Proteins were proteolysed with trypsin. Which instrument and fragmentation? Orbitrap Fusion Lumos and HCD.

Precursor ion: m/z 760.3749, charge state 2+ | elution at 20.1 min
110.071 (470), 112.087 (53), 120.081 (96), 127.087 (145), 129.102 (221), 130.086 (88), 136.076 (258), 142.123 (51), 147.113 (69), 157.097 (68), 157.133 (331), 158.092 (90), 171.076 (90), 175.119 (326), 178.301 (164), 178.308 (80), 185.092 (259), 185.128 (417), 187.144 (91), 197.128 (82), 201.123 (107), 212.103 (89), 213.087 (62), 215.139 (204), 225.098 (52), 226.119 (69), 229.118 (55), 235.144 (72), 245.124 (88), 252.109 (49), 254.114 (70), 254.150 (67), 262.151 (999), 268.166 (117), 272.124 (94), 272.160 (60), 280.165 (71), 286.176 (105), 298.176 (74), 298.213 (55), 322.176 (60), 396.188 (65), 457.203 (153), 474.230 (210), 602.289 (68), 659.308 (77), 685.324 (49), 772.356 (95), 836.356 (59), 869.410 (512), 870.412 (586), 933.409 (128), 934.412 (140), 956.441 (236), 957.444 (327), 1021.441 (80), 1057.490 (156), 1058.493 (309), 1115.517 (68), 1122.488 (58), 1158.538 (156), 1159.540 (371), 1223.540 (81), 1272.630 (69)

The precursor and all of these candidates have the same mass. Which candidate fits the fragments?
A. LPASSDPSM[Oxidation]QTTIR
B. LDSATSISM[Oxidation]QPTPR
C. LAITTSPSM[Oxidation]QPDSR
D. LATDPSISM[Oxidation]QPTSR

Selected: C, LAITTSPSM[Oxidation]QPDSR.

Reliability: confident, 98%
Peak identities: 112.09 = imm(R-NH3) | 157.13 = a2 | 158.09 = y1-NH3 | 175.12 = y1 | 185.13 = b2 | 245.12 = y2-NH3 | 254.11 = internal SPS-H2O | 262.15 = y2 | 268.17 = internal AIT-H2O | 272.12 = internal SPS | 286.18 = internal AIT | 298.21 = b3 | 457.20 = y4-NH3 | 474.23 = y4 | 602.29 = y5 | 659.31 = y12-H2O++ | 685.32 = y6-CH4SO | 772.36 = y7-CH4SO | 836.36 = y7 | 869.41 = y8-CH4SO | 933.41 = y8 | 934.41 = y8 M+1 | 956.44 = y9-CH4SO | 1057.49 = y10-CH4SO | 1158.54 = y11-CH4SO